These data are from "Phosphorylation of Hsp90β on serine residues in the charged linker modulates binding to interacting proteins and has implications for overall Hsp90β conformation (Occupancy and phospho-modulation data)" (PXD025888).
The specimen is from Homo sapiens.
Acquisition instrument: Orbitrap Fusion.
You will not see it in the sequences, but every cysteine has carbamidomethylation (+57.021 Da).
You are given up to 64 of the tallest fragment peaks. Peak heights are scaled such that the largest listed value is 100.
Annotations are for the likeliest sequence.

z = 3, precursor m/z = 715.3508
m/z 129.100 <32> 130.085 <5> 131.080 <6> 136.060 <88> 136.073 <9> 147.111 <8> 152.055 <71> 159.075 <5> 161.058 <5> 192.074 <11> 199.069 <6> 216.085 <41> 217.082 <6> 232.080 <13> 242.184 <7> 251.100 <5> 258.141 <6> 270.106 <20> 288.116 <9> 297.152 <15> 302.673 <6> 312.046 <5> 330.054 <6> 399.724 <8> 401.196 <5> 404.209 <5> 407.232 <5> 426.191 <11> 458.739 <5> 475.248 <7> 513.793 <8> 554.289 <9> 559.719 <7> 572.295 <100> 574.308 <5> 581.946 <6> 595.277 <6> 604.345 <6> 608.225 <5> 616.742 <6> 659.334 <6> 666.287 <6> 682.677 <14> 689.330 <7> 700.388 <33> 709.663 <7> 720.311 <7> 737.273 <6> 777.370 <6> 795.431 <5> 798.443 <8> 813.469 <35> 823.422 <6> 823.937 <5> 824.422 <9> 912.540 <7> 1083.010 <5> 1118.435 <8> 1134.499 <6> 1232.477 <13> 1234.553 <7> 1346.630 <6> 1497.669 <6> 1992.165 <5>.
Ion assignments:
- y1, 147.111
- y3, 404.209
- y4, 475.248
- y5, 572.295
- y6, 700.388
- y7, 813.469
- y7++, 407.232
- y8, 912.540
- y9++, 513.793
- b2, 159.075
- b3, 288.116
- b4, 401.196
- b6, 595.277
- b10, 1118.435
- b10++, 559.719
- b11, 1232.477
- b11++, 616.742
- y1-H2O, 129.100
- y1-NH3, 130.085
- y2-H2O, 258.141
- y5-H2O, 554.289
- y15-H3PO4++, 823.422
- b3-H2O, 270.106
- b8-H3PO4, 777.370
- b11-H3PO4, 1134.499
- b11-NH3++, 608.225
- b13-H3PO4, 1346.630
- a2, 131.080
- precursor-H3PO4+++, 682.677
- precursor-NH3+++, 709.663
- SE-H2O internal, 199.069
- SE internal, 217.082
- LK internal, 242.184
- PAQ internal, 297.152
- PAQE internal, 426.191
- y15-H3PO4++ iso1, 823.937
First choice: ASELGHS[Phospho]LNENVLKPAQEK
Match confidence: firm, 99%
Competing matches: none found
Chemical formula: C88H147N26O34P
Calculated mass: 2143.0311 Da
Backbone bonds with an ion: 12 of 18
Protein: ADP-ribosylation factor GTPase-activating protein 1 (ARFGAP1, Q8N6T3)
Measured neutral mass: 2143.031 Da